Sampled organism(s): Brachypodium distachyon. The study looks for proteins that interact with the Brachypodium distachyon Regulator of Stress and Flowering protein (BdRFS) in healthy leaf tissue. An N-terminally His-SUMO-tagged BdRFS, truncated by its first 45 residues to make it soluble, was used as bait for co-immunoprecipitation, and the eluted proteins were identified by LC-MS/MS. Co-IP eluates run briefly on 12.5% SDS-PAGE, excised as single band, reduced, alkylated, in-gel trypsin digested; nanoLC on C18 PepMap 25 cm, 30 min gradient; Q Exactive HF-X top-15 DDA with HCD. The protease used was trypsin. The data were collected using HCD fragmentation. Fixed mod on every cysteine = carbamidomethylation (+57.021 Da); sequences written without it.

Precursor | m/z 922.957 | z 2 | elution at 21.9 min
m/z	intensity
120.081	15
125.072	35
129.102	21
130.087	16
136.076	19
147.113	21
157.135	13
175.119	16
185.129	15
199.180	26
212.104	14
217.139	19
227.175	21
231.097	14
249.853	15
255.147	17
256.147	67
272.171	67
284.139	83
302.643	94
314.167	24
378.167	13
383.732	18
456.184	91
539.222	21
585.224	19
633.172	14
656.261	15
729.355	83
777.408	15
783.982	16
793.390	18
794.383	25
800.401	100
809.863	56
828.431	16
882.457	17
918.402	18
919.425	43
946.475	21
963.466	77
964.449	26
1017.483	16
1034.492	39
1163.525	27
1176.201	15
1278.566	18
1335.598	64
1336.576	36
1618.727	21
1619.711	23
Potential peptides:
* ILPWGDEAYAGGSANAPR: 0.99
Modified residues: none
Elemental formula: C82H121N23O26
Theoretical neutral mass: 1843.8853 Da
Intensity explained: 53%
Backbone bonds with an ion: 10 of 17
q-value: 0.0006
Protein's organism: Brachypodium distachyon
Measured neutral mass: 1843.899 Da
Assigned peaks:
- y1, 175.119
- y2, 272.171
- y8, 729.355
- y9, 800.401
- y10, 963.466
- y11, 1034.492
- y12, 1163.525
- y13, 1278.566
- y14, 1335.598
- y16, 1618.727
- y16^2, 809.863
- b2, 227.175
- y2-NH3, 255.147
- y11-NH3, 1017.483
- b7-H2O, 793.390
- a2, 199.180
- int. PW, 284.139
- int. PWGD, 456.184
- imm(Y), 136.076